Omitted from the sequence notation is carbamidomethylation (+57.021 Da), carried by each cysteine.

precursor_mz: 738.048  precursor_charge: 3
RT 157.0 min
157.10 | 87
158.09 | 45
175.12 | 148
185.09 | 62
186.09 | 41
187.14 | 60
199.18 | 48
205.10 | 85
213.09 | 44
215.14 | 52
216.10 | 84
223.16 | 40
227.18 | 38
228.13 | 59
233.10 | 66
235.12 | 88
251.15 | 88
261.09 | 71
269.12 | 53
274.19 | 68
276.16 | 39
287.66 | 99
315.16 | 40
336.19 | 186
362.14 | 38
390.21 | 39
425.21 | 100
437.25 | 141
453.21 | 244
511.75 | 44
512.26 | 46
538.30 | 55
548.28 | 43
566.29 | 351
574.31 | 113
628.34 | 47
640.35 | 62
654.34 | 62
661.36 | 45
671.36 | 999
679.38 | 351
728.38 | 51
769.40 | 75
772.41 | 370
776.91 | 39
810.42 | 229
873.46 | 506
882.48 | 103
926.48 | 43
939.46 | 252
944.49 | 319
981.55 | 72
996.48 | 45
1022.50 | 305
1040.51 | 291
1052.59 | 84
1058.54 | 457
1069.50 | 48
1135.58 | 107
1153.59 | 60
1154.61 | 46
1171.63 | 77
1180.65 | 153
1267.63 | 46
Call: TMTNVLGDSIGAAVIEHLSQR
Probability correct: 90%
Calculated mass: 2211.1318 Da; Intensity explained: 12%; Source protein: Excitatory amino acid transporter 4 (Slc1a6, O35544); Location: 502-522; Protein's organism: Mus musculus
Interpreted peaks:
158.09: y1-17
175.12: y1
205.10: a2
233.10: b2
390.21: y3
640.35: y5
769.40: y6
776.91: y15^2
882.48: y7
981.55: y8
1052.59: y9
1180.65: y11

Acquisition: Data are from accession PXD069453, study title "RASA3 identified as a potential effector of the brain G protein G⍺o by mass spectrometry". Sampled organism(s): Mus musculus. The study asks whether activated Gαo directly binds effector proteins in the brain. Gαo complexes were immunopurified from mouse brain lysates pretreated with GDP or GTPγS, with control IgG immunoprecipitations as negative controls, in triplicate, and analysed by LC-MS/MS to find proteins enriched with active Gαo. Sample conditions: material: whole brain lysate immunoprecipitate; treatment: anti-Gαo IP, GDP; dose: 100 µM nucleotide; extract: gel plug in-gel tryptic digest. Protease used: trypsin. The instrument in this experiment was Q Exactive Plus; ions were fragmented by HCD.